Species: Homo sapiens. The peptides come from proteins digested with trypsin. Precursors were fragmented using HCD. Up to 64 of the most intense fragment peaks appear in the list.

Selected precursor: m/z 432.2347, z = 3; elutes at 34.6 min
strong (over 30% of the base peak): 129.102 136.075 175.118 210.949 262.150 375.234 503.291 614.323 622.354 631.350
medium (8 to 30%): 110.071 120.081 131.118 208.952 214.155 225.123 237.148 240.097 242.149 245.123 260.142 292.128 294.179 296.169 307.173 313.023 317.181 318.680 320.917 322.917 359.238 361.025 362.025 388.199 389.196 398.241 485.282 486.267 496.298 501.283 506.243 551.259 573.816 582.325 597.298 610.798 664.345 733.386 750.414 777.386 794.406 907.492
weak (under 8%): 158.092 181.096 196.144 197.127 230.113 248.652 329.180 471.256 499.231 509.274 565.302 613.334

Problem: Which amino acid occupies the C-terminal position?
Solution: Residue: arginine (R).

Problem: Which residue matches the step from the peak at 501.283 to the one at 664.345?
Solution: A difference of 163.062 is observed; it matches tyrosine (Y), residue mass 163.063.

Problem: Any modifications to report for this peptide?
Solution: No reportable modification.

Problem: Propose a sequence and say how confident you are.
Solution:
1. MKQIYQQLSR [0.99]

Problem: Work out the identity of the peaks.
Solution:
imm. Y: 136.075
y1-NH3+: 158.092
y1+: 175.118
QI-CO internal: 214.155
QI internal: 242.149
y2-NH3+: 245.123
b2+: 260.142
y2+: 262.150
YQ internal: 292.128
y5-H2O++: 307.173
QLS internal: 329.180
y3+: 375.234
b3+: 388.199
y6-NH3++: 389.196
y4-H2O+: 485.282
y4-NH3+: 486.267
b4+: 501.283
y4+: 503.291
y8-H2O++: 509.274
y9-NH3++: 573.816
y9++: 582.325
y5-H2O+: 613.334
y5-NH3+: 614.323
y5+: 631.350
b5+: 664.345
y6-NH3+: 777.386
y6+: 794.406
y7+: 907.492

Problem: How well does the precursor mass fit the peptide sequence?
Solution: m/z calculated: 432.2361. Resulting error: -3.1 ppm.